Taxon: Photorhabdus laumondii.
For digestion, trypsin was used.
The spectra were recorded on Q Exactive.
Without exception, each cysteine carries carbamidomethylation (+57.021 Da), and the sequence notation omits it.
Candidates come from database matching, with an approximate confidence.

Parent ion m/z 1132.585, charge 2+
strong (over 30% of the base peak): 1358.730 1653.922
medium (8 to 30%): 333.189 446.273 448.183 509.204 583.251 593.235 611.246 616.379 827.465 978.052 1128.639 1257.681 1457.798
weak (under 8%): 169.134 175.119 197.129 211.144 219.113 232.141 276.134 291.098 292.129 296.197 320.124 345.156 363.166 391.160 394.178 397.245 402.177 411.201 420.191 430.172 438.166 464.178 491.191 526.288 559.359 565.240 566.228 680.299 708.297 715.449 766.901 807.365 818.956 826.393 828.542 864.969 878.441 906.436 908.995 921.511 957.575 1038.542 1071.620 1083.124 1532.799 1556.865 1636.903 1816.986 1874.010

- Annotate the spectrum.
  1653.922 (y16); 1358.730 (y13); 583.251 (a6); 1457.798 (y14); 616.379 (y6); 1128.639 (y11); 611.246 (b6); 448.183 (b5); 446.273 (y4); 1257.681 (y12); 827.465 (y16++); 333.189 (y3); 593.235 (b6-H2O); 197.129 (internal-PV); 420.191 (a5); 715.449 (y7); 320.124 (b3); 296.197 (internal-PVV); 430.172 (b5-H2O); 1556.865 (y15); 169.134 (internal-PV-CO); 807.365 (b8); 391.160 (b4); 1874.010 (y18); 232.141 (y2); 906.436 (b9); 276.134 (internal-GFA); 219.113 (internal-FA); 363.166 (a4); 957.575 (y9); 1636.903 (y16-NH3); 908.995 (y17++); 1071.620 (y10); 292.129 (a3); 708.297 (b7); 1816.986 (y17); 397.245 (internal-PVVT); 526.288 (internal-PVVTE); 175.119 (y1); 559.359 (y5); 680.299 (a7); 818.956 (y16-NH3++); 878.441 (a9)

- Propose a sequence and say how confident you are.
  N[Deamidated]GFAGYPVVTEGNELVGIITGR
Confidence in the match: very strong, 98%

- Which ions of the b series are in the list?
  b3, b4, b5, b6, b7, b8 and b9.